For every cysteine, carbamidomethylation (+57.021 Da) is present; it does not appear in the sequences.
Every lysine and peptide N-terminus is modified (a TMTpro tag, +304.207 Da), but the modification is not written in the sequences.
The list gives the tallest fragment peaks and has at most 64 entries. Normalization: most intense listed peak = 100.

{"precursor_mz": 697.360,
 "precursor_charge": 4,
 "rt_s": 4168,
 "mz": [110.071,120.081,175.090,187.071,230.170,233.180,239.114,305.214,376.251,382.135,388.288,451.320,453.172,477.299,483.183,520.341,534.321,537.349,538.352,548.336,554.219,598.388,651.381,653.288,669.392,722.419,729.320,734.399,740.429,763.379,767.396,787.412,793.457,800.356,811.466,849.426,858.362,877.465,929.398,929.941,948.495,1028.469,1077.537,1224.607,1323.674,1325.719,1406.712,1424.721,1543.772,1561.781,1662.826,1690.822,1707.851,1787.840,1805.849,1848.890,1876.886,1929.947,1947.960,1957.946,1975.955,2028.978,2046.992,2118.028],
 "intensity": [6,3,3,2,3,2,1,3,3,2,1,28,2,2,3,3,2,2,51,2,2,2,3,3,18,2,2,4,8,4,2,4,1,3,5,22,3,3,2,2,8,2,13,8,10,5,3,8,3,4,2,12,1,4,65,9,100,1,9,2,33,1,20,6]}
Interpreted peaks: 451.320 = y1, 538.352 = y2, 669.392 = y3, 740.429 = y4, 811.466 = y5, 376.251 = b1, 477.299 = b2, 534.321 = b3, 734.399 = b5, 849.426 = b6, 948.495 = b7, 1077.537 = b8, 1224.607 = b9, 1323.674 = b10, 1424.721 = b11, 1561.781 = b12, 1690.822 = b13, 1805.849 = b14, 1876.886 = b15, 1975.955 = b16, 2046.992 = b17, 2118.028 = b18, 520.341 = y2-H2O, 651.381 = y3-H2O, 722.419 = y4-H2O, 793.457 = y5-H2O, 1406.712 = b11-H2O, 1543.772 = b12-H2O, 1787.840 = b14-H2O, 929.941 = b15-H2O 2+, 1957.946 = b16-H2O, 2028.978 = b17-H2O, 1662.826 = a13, 1848.890 = a15, 1947.960 = a16, 187.071 = GE internal, 239.114 = TH internal, 382.135 = HED internal, 453.172 = HEDA internal, 483.183 = THED internal, 110.071 = imm H, 120.081 = imm F, 305.214 = tag ion
Leading candidate: ATGEADVEFVTHEDAVAAMSK
Confidence: 99%
Monoisotopic mass: 2785.4090 Da | Cleavages seen: 19 of 20 | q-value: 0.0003 | Observed mass: 2785.411 Da | Residues the ladder does not order: E4-A5

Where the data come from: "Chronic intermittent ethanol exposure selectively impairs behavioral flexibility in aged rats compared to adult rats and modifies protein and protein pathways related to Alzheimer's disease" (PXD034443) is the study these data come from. Sample organism: Rattus norvegicus. The digesting enzyme was trypsin. Instrument of acquisition: Q Exactive HF.